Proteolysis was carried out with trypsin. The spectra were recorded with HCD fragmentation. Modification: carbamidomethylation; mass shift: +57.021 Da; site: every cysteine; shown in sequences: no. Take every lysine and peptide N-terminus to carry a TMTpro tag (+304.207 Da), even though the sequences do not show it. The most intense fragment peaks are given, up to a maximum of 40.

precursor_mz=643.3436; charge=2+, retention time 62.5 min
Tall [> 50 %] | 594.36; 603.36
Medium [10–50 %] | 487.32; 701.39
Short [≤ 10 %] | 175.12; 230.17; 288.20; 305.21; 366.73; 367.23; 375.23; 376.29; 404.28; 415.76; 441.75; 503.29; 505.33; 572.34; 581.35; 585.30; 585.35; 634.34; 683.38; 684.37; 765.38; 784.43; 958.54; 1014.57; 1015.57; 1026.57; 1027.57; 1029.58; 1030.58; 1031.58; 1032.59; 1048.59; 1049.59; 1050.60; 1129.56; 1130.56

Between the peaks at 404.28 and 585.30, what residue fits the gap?
Here the gap is 181.02, a match for threonine (T) with phosphorylation with its residue mass of 181.01.

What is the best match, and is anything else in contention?
VT(+79.97)PTQSLR
Chance of being right: 0.99

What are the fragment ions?
precursor-H3PO4^2+ (594.36) | y6 (701.39) | b2-H3PO4 (487.32) | precursor-H2O^2+ (634.34) | b1 (404.28) | y1 (175.12) | y7-H3PO4 (784.43) | y3 (375.23) | a1 (376.29) | y6-H2O (683.38) | whole tag (305.21) | y4 (503.29) | y2 (288.20) | y6-NH3 (684.37) | b2 (585.30) | b4-H2O (765.38)

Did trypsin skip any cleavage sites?
None.

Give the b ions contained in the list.
b1 and b2.

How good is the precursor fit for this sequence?
The mass error is -2.9 ppm, as the calculated m/z is 643.3455.